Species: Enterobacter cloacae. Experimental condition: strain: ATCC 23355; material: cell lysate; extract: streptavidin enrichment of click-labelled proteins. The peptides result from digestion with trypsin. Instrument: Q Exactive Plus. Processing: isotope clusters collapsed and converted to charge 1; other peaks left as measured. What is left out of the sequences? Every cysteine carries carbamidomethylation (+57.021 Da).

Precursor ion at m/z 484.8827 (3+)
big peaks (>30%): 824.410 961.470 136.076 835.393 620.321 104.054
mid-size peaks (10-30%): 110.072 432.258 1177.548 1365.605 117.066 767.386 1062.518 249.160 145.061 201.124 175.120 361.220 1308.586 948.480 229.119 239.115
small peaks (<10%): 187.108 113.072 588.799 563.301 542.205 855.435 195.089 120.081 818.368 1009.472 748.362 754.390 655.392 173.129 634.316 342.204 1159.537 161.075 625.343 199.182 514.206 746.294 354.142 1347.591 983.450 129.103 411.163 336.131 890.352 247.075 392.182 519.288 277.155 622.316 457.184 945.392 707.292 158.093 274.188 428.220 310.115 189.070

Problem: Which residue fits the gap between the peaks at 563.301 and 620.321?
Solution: gap=57.020; residue=glycine (G); residue mass=57.021

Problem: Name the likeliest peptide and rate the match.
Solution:
1. SGMDTHGFGMASVR: near certain

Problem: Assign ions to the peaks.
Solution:
- 104.054: Imm-M
- 110.072: Imm-H
- 117.066: a2
- 120.081: Imm-F
- 145.061: b2
- 158.093: y1-NH3
- 161.075: GM-CO internal
- 175.120: y1
- 187.108: SV internal
- 189.070: GM internal
- 195.089: HG internal
- 239.115: TH internal
- 247.075: MD internal
- 274.188: y2
- 336.131: DTH-H2O internal
- 354.142: DTH internal
- 361.220: y3
- 411.163: DTHG internal
- 432.258: y4
- 563.301: y5
- 620.321: y6
- 767.386: y7
- 824.410: y8
- 890.352: b9
- 961.470: y9
- 1062.518: y10
- 1159.537: y11-H2O
- 1177.548: y11
- 1308.586: y12
- 1347.591: y13-H2O
- 1365.605: y13

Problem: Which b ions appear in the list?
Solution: b2 and b9.

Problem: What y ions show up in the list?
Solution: y1, y2, y3, y4, y5, y6, y7, y8, y9, y10, y11, y12 and y13.